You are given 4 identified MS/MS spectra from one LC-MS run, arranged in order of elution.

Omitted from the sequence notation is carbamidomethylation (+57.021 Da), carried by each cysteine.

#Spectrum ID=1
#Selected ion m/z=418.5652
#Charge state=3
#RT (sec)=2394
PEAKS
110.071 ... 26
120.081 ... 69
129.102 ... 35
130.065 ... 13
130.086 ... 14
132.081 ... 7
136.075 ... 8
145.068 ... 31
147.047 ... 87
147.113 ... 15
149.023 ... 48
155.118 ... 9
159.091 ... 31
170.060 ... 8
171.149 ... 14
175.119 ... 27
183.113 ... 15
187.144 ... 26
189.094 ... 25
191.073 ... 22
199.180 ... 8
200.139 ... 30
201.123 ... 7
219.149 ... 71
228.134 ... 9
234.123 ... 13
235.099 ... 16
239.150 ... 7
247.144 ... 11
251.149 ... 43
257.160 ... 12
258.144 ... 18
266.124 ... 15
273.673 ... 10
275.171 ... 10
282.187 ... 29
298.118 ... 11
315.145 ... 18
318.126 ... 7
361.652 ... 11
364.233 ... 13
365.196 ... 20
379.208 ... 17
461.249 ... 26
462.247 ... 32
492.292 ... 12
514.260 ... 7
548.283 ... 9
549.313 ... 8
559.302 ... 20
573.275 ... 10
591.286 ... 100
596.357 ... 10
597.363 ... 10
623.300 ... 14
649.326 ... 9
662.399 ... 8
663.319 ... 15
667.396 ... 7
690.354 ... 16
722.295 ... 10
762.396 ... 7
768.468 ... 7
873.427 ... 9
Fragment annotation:
110.071 → H immonium
129.102 → y1-H2O
130.086 → y1-NH3
147.113 → y1
159.091 → W immonium
199.180 → a2
257.160 → y2-H2O
258.144 → y2-NH3
275.171 → y2
364.233 → b3
461.249 → y3
492.292 → b4
514.260 → y8++
662.399 → b6
762.396 → y6
873.427 → y7-NH3
Possible identities: {"ILHQVAMWQK": "near certain"}
Modified residues: none | Theoretical neutral mass: 1252.6750 Da | Explained intensity: 20% | Residues whose order the peaks leave open: V5-A6

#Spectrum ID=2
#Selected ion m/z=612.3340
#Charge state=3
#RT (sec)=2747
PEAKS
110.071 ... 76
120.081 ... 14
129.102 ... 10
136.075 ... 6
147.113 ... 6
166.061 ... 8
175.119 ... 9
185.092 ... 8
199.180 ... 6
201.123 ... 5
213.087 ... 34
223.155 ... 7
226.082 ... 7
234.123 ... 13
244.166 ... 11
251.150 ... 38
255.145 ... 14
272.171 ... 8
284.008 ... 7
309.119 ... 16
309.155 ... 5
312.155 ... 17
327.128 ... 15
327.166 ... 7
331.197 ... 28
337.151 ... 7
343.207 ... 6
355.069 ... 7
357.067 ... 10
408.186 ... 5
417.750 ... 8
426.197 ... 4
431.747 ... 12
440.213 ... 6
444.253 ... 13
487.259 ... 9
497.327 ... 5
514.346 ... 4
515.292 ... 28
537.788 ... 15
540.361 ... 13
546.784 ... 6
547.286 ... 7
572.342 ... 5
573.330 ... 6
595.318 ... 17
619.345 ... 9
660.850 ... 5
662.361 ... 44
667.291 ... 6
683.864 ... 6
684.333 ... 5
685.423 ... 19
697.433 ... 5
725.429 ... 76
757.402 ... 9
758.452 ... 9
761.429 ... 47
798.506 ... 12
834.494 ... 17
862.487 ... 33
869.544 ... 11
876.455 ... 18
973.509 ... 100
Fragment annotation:
110.071 → H immonium
120.081 → b2-NH3++
175.119 → y1
185.092 → int. PD-CO
213.087 → int. PD
223.155 → int. LH-CO
251.150 → int. LH
255.145 → y2-NH3
272.171 → y2
312.155 → int. PDV
343.207 → y3
431.747 → b8++
444.253 → y4
487.259 → y9++
515.292 → y5
537.788 → b10++
546.784 → y10-H2O++
547.286 → y10-H2O++ 13C
595.318 → b6-NH3
660.850 → b12++
662.361 → y6
697.433 → a7
725.429 → b7
761.429 → y7
834.494 → a8
862.487 → b8
876.455 → y8
973.509 → y9
Possible identities: {"RVGLADLHPDVFATAPR": "near certain"}
Modified residues: none | Theoretical neutral mass: 1833.9850 Da | Explained intensity: 68% | Residues whose order the peaks leave open: R1-L7

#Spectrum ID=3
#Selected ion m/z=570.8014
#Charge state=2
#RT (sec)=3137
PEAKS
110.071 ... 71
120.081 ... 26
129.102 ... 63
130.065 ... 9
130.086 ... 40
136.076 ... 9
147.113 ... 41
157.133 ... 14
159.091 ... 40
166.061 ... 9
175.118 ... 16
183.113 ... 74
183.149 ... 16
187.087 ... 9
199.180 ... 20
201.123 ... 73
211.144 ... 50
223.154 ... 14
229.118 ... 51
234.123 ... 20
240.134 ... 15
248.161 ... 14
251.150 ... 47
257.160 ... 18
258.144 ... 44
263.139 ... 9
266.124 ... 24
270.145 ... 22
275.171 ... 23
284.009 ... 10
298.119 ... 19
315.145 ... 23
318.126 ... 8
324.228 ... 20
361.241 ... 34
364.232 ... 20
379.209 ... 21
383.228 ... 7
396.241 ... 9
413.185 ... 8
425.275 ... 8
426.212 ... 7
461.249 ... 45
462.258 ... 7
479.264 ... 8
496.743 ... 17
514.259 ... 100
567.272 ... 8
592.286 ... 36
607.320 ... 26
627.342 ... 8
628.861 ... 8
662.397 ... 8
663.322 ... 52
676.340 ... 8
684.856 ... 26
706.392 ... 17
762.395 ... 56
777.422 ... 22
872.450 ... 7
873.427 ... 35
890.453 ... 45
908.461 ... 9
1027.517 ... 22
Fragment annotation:
110.071 → H immonium
129.102 → y1-H2O
130.086 → y1-NH3
147.113 → y1
159.091 → W immonium
223.154 → a2
251.150 → b2
257.160 → y2-H2O
258.144 → y2-NH3
266.124 → int. HQ
275.171 → y2
315.145 → int. WQ
318.126 → int. MW
379.209 → b3
461.249 → y3
514.259 → y8++
592.286 → y4
663.322 → y5
762.395 → y6
873.427 → y7-NH3
890.453 → y7
1027.517 → y8
Possible identities: {"LHQVAMWQK": "near certain"}
Modified residues: none | Theoretical neutral mass: 1139.5910 Da | Explained intensity: 53% | Residues whose order the peaks leave open: none

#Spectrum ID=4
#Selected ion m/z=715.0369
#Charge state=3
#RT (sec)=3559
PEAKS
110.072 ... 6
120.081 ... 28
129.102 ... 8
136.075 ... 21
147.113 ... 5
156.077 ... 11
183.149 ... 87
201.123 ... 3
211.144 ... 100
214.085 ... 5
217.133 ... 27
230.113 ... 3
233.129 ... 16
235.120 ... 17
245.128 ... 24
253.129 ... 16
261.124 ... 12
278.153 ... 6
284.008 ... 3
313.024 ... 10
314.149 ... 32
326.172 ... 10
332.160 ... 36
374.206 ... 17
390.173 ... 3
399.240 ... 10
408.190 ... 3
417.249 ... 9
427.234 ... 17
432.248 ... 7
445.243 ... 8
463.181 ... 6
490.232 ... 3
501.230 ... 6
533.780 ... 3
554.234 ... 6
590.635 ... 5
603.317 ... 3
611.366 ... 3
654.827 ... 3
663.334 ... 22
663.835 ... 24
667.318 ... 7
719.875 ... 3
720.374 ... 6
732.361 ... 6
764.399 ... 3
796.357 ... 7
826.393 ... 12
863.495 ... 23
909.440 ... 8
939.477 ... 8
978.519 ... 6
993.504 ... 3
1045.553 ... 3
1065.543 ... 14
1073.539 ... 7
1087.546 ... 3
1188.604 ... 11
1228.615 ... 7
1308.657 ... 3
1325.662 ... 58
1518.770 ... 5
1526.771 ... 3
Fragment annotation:
110.072 → H immonium
120.081 → F immonium
136.075 → Y immonium
156.077 → y1
183.149 → a2
201.123 → int. SL
211.144 → b2
217.133 → int. PF-CO
233.129 → int. YP-CO
235.120 → y2-H2O
245.128 → int. PF
253.129 → y2
261.124 → int. YP
314.149 → int. PFS-H2O
332.160 → int. PFS
374.206 → b3
408.190 → int. YPF
432.248 → y7++
445.243 → int. PFSL
463.181 → int. PYSD
590.635 → y15+++
654.827 → y11-NH3++
663.334 → y11++
663.835 → y11++ 13C
719.875 → y12++
863.495 → y7
978.519 → y8
1065.543 → y9
1228.615 → y10
1325.662 → y11
Possible identities: {"PLYPFSLPYSDFPRPLPH": "near certain"}
Modified residues: none | Theoretical neutral mass: 2142.0938 Da | Explained intensity: 76% | Residues whose order the peaks leave open: P1-L2, P4-S6, F12-L16

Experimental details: Derived from Homo sapiens. The experiment used HCD for fragmentation.